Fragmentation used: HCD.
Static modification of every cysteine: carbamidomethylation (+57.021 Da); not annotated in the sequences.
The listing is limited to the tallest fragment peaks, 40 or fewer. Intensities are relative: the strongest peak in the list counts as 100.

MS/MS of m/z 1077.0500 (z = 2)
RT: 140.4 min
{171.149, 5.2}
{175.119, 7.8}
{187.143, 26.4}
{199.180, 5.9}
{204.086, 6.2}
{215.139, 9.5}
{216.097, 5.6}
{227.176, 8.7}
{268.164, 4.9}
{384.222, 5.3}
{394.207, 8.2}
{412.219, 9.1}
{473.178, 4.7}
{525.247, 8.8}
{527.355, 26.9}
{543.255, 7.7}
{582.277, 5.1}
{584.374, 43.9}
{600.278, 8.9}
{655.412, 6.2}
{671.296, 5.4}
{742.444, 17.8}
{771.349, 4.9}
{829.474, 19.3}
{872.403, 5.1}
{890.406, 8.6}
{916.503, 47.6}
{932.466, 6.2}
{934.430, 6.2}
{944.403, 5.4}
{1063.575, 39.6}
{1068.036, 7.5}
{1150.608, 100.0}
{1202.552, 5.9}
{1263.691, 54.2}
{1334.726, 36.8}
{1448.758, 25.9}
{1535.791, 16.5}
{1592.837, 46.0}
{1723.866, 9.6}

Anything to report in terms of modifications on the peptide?
No.

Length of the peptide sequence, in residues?
Residues: 23.

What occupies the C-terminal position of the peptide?
Lysine [K].

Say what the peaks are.
  527.355 y5
  584.374 y6
  655.412 y7
  742.444 y8
  829.474 y9
  916.503 y10
  1063.575 y11
  1150.608 y12
  1263.691 y13
  1334.726 y14
  1448.758 y15
  1535.791 y16
  1592.837 y17
  1723.866 y18
  215.139 b2
  890.406 b10
  932.466 y20-H2O++
  412.219 b5-H2O
  543.255 b6-H2O
  600.278 b7-H2O
  187.143 a2
  1068.036 parent-H2O++
  199.180 internal-LL-CO
  216.097 internal-GGT
  227.176 internal-LL
  268.164 internal-PGL

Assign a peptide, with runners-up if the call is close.
TLGGTMGSNALSFSSSAGPGLLK
Confidence in the match: high, 99%

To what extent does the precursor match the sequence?
m/z (calc) = 1077.0490; error = +0.9 ppm.

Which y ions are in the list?
y5, y6, y7, y8, y9, y10, y11, y12, y13, y14, y15, y16, y17 and y18.

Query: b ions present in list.
b2 and b10.